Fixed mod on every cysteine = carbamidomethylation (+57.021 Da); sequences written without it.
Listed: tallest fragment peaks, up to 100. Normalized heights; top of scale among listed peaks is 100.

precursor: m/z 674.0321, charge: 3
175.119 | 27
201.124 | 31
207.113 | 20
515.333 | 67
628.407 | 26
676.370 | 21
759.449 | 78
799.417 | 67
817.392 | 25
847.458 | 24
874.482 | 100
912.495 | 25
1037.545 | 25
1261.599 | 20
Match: KELAELDLAYDMLNLLR
Match confidence: 99%
Modified residues: none
Molecular formula: C90H150N22O28S
Theoretical neutral mass: 2019.0711 Da
Error: +1.7 ppm
Bonds covered: 8 of 16
Measured neutral mass: 2019.074 Da
Order taken from the database: K1-D7, N14-L16
Ion assignments:
y7	874.482
y6	759.449
y4	515.333
b7	799.417
y1	175.119
y5	628.407
y8	1037.545
b8	912.495

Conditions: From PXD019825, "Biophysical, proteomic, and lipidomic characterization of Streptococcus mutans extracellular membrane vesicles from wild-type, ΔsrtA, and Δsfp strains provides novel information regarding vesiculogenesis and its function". Material from Streptococcus mutans serotype C was analysed. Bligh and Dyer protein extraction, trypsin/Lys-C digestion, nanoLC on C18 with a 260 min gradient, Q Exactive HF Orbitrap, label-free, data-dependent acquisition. Experimental condition: material: cytoplasmic membrane; medium: Terleckyj defined medium; genotype: srtA deletion. Proteins were subjected to digestion with trypsin. The measurements were made on Q Exactive HF.